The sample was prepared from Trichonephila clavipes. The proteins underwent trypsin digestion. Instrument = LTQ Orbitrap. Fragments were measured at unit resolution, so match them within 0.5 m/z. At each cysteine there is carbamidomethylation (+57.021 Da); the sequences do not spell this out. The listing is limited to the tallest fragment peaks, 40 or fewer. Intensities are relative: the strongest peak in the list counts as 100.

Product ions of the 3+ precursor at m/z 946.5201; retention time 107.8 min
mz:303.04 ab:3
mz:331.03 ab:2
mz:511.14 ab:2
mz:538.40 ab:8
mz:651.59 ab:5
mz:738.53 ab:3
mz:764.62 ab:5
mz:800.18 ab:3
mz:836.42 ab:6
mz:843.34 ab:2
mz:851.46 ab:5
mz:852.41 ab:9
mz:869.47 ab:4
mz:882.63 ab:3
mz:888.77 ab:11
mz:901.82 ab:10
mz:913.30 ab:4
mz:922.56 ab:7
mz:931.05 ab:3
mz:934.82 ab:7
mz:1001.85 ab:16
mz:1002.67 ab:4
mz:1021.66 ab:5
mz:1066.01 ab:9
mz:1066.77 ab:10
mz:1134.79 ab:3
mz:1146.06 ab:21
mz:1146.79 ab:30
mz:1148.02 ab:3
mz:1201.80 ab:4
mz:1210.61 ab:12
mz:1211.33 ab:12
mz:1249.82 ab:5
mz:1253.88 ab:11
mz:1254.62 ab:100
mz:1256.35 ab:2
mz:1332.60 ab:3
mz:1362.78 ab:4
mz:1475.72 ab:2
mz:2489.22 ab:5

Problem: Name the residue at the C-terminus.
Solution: Arginine, i.e. R.

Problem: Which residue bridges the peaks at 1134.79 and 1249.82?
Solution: For a gap of 115.03, the match is aspartate (D), with residue mass 115.03.

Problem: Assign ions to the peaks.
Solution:
538.40 → y4+
651.59 → y5+ +L
764.62 → y6+ +L
851.46 → y7+ +S
922.56 → y8+ +A
1021.66 → y9+ +V
1134.79 → y10+ +I
1249.82 → y11+ +D
901.82 → y16++
1001.85 → y18++ +IS
1066.01 → y19++ +E
1146.06 → y20++ +C
1254.62 → y22++ +SE
888.77 → y24+++ +GV
331.03 → b4+
836.42 → b8+
1475.72 → b14+
1201.80 → y21-H2O++
852.41 → b16++ or y15++

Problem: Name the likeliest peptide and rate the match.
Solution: SSGVSECEISVQVLLDIVASLLHILR, probability 99%